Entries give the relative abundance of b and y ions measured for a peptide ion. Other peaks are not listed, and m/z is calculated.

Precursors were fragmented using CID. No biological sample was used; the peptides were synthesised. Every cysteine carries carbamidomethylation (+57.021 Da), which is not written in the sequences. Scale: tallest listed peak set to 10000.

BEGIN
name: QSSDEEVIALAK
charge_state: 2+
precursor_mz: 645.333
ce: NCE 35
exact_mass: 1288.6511
{216.0979, 500} [b2]
{218.1499, 3899} [y2]
{303.1299, 100} [b3]
{331.2340, 2700} [y3]
{372.2367, 400} [y7 2+]
{402.2711, 10000} [y4]
{418.1569, 300} [b4]
{436.7580, 200} [y8 2+]
{494.2715, 900} [y9 2+]
{515.3552, 9600} [y5]
{537.7875, 1500} [y10 2+]
{547.1995, 700} [b5]
{581.3035, 800} [y11 2+]
{614.4236, 7598} [y6]
{676.2421, 400} [b6]
{743.4662, 5801} [y7]
{775.3104, 600} [b7]
{872.5088, 4099} [y8]
{888.3945, 600} [b8]
{959.4316, 400} [b9]
{987.5357, 900} [y9]
{1072.5157, 700} [b10]
{1074.5677, 2700} [y10]
{1143.5529, 700} [b11]
{1161.5997, 700} [y11]
END

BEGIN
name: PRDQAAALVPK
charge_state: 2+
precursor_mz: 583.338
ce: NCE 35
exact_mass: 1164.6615
{244.1656, 3000} [y2]
{254.1611, 100} [b2]
{343.2340, 200} [y3]
{355.6826, 300} [b7 2+]
{369.1881, 200} [b3]
{412.2247, 500} [b8 2+]
{456.3181, 100} [y4]
{461.7589, 100} [b9 2+]
{497.2467, 200} [b4]
{510.2853, 200} [b10 2+]
{527.3552, 100} [y5]
{568.2838, 200} [b5]
{639.3209, 200} [b6]
{710.3580, 700} [b7]
{797.4880, 200} [y8]
{823.4421, 1500} [b8]
{912.5149, 200} [y9]
{922.5105, 10000} [b9]
END

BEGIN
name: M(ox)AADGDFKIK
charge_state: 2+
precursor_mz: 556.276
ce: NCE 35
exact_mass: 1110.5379
{219.0798, 5200} [b2]
{260.1969, 1500} [y2]
{290.1169, 2700} [b3]
{354.2080, 300} [y6 2+]
{388.2918, 800} [y3]
{405.1439, 5601} [b4]
{411.7214, 400} [y7 2+]
{426.6815, 200} [b8 2+]
{447.2400, 1899} [y8 2+]
{462.1653, 300} [b5]
{482.7585, 400} [y9 2+]
{483.2235, 400} [b9 2+]
{535.3602, 4900} [y4]
{577.1923, 1899} [b6]
{650.3872, 800} [y5]
{707.4086, 10000} [y6]
{724.2607, 600} [b7]
{822.4356, 8198} [y7]
{852.3557, 1200} [b8]
{893.4727, 8101} [y8]
{964.5098, 1300} [y9]
{965.4397, 3101} [b9]
END

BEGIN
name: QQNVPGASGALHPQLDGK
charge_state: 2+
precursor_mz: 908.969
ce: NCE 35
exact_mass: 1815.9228
{470.2358, 1177} [b4]
{657.3566, 5884} [y6]
{674.3544, 2942} [y14 2+]
{723.8886, 1177} [y15 2+]
{780.9101, 1765} [y16 2+]
{794.4155, 2354} [y7]
{807.4052, 1765} [b16 2+]
{835.9159, 1177} [b17 2+]
{844.9394, 2942} [y17 2+]
{1035.5582, 1177} [y10]
{1122.5902, 1765} [y11]
{1160.5807, 1765} [b12]
{1347.7015, 10000} [y14]
END

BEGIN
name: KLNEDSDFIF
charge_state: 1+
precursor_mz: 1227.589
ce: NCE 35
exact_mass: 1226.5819
{485.2718, 200} [b4]
{600.2988, 1100} [b5]
{687.3308, 300} [b6]
{802.3577, 2500} [b7]
{949.4261, 2400} [b8]
{1062.5103, 10000} [b9]
END

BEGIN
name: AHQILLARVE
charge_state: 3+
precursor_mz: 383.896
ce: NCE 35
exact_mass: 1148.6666
{148.0604, 100} [y1]
{209.1033, 200} [b2]
{225.6266, 200} [b4 2+]
{237.6372, 600} [y4 2+]
{247.1288, 300} [y2]
{282.1686, 6802} [b5 2+]
{294.1792, 5698} [y5 2+]
{337.1619, 200} [b3]
{338.7107, 6099} [b6 2+]
{350.7213, 400} [y6 2+]
{374.2292, 2600} [b7 2+]
{403.2299, 800} [y3]
{450.2459, 4800} [b4]
{452.2798, 600} [b8 2+]
{474.2671, 6699} [y4]
{501.8140, 700} [b9 2+]
{539.8220, 100} [y9 2+]
{563.3300, 3799} [b5]
{587.3511, 10000} [y5]
{676.4141, 400} [b6]
{700.4352, 100} [y6]
END